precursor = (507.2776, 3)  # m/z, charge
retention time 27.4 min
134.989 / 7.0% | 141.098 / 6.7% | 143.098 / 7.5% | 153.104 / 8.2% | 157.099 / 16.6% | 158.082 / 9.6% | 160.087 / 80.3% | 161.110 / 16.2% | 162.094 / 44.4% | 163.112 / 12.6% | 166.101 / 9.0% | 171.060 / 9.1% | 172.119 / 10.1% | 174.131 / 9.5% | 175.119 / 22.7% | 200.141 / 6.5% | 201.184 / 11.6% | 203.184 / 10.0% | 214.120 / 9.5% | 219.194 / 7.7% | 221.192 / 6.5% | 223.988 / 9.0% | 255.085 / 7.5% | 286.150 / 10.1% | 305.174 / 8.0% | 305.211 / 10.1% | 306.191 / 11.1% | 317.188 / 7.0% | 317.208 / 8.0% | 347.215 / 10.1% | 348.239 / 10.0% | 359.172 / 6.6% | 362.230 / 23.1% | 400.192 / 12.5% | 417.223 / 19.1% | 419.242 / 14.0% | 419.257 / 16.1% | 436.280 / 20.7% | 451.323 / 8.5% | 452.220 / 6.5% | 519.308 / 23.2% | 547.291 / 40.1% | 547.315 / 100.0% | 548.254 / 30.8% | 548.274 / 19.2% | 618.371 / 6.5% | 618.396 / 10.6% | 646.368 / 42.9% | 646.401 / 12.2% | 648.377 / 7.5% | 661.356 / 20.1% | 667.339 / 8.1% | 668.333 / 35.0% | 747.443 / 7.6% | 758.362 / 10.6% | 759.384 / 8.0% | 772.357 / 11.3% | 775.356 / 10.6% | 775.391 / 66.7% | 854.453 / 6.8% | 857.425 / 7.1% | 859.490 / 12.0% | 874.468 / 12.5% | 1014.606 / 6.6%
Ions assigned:
  175.119 y1
  417.223 y3
  548.254 y4
  661.356 y5
  775.391 y6
  874.468 y7
  362.230 b1
  419.257 b2
  547.315 b3
  859.490 b6
  286.150 y2-NH3
  400.192 y3-NH3
  758.362 y6-NH3
  857.425 y7-NH3
Assignment: [+304.2054]-GGQVVNLMNQR 0.99
Mods: an iTRAQ 8-plex tag on the N-terminus
Molecular formula: C56[13C]7H110N21[15N]O19S
Theoretical neutral mass: 1518.8243 Da
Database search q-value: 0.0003
Organism: Mus musculus
Precursor neutral mass: 1518.811 Da
Residues whose order the peaks leave open: N9-Q10

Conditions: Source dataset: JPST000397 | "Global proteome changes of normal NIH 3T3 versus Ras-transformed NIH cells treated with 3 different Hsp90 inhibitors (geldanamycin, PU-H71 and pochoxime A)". Derived from Mus musculus. Sample conditions: material: cultured fibroblast cells; time: 24 h treatment; medium: DMEM with 10% fetal bovine serum; mixed in run: normal NIH-3T3 and Ras-transformed NIH-3T3 cells treated with vehicle (DMSO), geldanamycin, PU-H71 or pochoxime A. For digestion, trypsin was used. Which instrument? TripleTOF 5600.